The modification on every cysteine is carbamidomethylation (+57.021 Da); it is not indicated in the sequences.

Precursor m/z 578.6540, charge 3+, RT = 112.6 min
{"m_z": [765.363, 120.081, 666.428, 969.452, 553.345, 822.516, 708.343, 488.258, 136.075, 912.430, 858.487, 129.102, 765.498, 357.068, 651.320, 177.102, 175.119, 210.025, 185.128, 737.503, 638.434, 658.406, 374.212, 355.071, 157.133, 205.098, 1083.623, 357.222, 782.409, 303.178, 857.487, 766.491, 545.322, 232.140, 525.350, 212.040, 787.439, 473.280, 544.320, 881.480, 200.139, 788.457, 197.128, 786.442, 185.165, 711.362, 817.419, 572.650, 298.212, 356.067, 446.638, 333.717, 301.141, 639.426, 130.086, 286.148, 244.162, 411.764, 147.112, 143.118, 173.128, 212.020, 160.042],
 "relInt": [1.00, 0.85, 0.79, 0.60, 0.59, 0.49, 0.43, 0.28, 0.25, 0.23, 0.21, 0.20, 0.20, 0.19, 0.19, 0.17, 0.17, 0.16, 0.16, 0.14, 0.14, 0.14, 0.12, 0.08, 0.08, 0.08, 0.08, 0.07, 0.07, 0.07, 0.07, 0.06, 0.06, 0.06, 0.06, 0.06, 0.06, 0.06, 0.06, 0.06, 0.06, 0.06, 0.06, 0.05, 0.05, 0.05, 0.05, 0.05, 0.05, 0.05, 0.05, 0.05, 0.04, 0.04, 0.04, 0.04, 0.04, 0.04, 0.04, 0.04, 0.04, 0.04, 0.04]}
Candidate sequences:
1. SRLPVIVGFGGYNAAGR 0.99
Modified residues: none | Calculated monoisotopic mass: 1732.9373 Da | Precursor error: +1.7 ppm | Explained intensity: 74% | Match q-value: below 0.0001 | Protein match: Beta-ketoacyl-[acyl-carrier-protein] synthase FabY (fabY, Q9HU15) | Residues: 2-18 | Protein's organism: Pseudomonas aeruginosa | Precursor neutral mass: 1732.940 Da
Fragment ions:
immonium F	120.081
immonium Y	136.075
y1	175.119
int(GF-28)	177.102
int(PV)	197.128
int(GF)	205.098
y2	232.140
y3-17	286.148
y3	303.178
b6(2+)	333.717
b3	357.222
y4	374.212
b8(2+)	411.764
y5	488.258
a5	525.350
b5	553.345
parent-18(3+)	572.650
a6	638.434
y6	651.320
b6	666.428
y7	708.343
a7	737.503
y8	765.363
b7	765.498
b8	822.516
y9	912.430
y10	969.452
b11	1083.623
Probably mixed in: ALLAELAGAGLR (2+, m/z 577.85): b2 185.128, b3 298.212, y5 473.280, y6 544.320, y8 786.442, y9 857.487

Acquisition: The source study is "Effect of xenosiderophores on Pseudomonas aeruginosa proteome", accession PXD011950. Sampled organism(s): Pseudomonas aeruginosa PAO1. Sample conditions: strain: PAO1; material: cell lysate; medium: iron-starvation medium. Protein digestion was performed with trypsin. Run on Q Exactive.